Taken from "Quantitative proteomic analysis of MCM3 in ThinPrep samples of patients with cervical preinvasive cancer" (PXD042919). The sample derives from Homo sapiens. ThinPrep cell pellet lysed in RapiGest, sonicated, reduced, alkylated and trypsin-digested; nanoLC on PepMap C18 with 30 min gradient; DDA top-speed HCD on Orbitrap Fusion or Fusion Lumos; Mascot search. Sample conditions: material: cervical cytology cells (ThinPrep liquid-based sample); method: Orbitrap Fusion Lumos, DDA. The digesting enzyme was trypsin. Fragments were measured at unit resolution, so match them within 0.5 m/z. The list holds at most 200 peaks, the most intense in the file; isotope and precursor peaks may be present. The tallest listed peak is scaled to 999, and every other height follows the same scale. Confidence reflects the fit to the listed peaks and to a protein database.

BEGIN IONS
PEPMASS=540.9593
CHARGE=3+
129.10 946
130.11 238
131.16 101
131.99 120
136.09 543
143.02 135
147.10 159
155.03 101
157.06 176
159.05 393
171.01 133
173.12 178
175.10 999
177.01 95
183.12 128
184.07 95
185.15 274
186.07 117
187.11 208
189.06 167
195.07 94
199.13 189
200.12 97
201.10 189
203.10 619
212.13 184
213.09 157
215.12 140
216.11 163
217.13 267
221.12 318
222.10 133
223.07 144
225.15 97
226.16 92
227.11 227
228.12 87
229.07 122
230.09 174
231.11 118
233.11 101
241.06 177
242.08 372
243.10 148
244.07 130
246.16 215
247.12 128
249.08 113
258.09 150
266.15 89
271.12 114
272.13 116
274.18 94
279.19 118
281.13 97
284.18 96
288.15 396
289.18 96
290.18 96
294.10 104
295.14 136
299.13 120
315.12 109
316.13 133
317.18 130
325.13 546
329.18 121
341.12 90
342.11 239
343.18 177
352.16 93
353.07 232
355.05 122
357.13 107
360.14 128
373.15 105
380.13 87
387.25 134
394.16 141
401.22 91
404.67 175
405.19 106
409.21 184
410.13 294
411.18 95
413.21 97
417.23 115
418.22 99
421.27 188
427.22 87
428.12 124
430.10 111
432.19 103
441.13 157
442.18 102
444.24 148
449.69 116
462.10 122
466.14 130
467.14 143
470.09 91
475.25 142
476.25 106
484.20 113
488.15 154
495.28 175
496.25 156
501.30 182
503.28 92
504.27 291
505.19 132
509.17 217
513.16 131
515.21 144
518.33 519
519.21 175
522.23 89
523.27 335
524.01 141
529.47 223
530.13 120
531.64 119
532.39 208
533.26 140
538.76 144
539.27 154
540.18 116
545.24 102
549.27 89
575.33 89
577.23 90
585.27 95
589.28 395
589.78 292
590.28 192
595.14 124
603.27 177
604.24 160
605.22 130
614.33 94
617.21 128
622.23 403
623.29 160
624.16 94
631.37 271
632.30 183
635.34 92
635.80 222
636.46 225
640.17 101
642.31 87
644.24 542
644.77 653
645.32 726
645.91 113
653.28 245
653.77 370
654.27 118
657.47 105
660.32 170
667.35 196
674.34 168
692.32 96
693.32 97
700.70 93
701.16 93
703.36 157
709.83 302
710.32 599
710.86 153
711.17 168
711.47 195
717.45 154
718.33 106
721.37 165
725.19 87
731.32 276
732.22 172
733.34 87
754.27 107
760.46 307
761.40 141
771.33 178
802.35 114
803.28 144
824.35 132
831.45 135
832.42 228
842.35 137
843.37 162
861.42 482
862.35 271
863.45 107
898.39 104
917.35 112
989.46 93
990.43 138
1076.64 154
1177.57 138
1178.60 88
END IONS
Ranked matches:
#1 AMIQTSKTEITELR [confident]
Modified residues: none; Mass error: +0.5 ppm; Organism: Homo sapiens; Peptide ends: one end was not made by the enzyme
Marked peaks: 175.10 y1, 203.10 b2, 288.15 y2, 316.13 b3, 417.23 y3, 444.24 b4, 518.33 y4, 519.21 y4 M+1, 538.76 y9++, 545.24 b5, 589.28 y10++, 614.33 b6-H2O or y5-NH3, 631.37 y5, 653.77 y11++, 667.35 b12++, 710.32 y12++, 760.46 y6, 761.40 y6 M+1, 861.42 y7 or b8, 990.43 b9, 1076.64 y9, 1177.57 y10, 1178.60 y10 M+1